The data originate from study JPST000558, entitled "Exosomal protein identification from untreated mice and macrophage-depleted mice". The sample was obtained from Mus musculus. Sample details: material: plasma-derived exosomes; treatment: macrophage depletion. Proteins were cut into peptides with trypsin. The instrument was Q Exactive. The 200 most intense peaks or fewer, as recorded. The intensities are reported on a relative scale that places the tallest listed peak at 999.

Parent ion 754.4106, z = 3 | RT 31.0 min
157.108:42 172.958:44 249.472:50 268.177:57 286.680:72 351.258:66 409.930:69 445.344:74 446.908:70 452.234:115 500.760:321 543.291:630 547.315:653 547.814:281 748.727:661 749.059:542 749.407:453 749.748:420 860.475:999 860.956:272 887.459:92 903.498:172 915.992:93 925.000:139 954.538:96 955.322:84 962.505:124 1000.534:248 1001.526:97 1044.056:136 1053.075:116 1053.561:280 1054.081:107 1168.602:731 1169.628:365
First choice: RKEEPPSLRPAPPPISGGGYR (confidence 0.90)
Chemical formula: C100H161N31O29
Calculated monoisotopic mass: 2260.2076 Da
Mass error: +1.0 ppm
Bond coverage: 7 of 20
From protein: Fibrinogen beta chain (Fgb, Q8K0E8)
Position in protein: 42-62
Observed mass: 2260.210 Da
Residues the ladder does not order: K2-E4, P5-R9, P10-A11, P12-G17
Peak identities:
452.234 y4
1000.534 y10
500.760 y10^2+
1168.602 y12
1053.075 y20^2+
543.291 b4
547.315 b9^2+
962.505 b19^2+
1044.056 b20^2+
157.108 y1-H2O
1053.561 y11-H2O
915.992 y18-NH3^2+
268.177 b2-NH3
925.000 b18-H2O^2+
748.727 precursor-NH3^3+
547.814 b9^2+ isotope
749.059 precursor-NH3^3+ isotope